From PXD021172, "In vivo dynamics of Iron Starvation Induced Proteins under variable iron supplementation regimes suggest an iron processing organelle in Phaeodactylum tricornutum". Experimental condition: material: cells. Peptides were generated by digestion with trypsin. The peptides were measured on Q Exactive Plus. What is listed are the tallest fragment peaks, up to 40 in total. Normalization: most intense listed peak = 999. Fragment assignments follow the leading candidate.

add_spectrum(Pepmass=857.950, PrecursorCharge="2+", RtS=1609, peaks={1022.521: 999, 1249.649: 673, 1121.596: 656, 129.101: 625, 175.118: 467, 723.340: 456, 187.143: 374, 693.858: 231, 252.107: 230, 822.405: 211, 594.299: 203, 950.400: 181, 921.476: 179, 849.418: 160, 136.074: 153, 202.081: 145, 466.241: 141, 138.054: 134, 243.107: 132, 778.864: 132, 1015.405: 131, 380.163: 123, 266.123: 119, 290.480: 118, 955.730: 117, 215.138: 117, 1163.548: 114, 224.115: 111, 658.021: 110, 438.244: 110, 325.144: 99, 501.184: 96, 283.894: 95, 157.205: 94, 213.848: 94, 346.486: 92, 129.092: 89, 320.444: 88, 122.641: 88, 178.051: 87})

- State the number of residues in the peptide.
  15 residues in total.

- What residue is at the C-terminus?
  Residue: arginine (R).

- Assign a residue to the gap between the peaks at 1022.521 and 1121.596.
  For a gap of 99.075, the match is valine (V), with residue mass 99.068.

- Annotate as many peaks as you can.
  y1 = 175.12, a2 = 187.14, b2 = 215.14, NH-CO internal = 224.12, NH internal = 252.11, HQ internal = 266.12, NHQ internal = 380.16, a4 = 438.24, b4 = 466.24, b5 = 594.30, y12²⁺ = 693.86, y6 = 723.34, y7 = 822.41, y8 = 921.48, y9 = 1022.52, y10 = 1121.60, y11 = 1249.65

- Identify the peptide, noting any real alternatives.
  1. TINHQVTVVSTC(cam)SIR: 99%

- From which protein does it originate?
  Uncharacterized protein (PTTT1_LOCUS28872, A0A8J9T5T7), residues 211 to 225.

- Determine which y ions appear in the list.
  y1, y6, y7, y8, y9, y10, y11 and y12.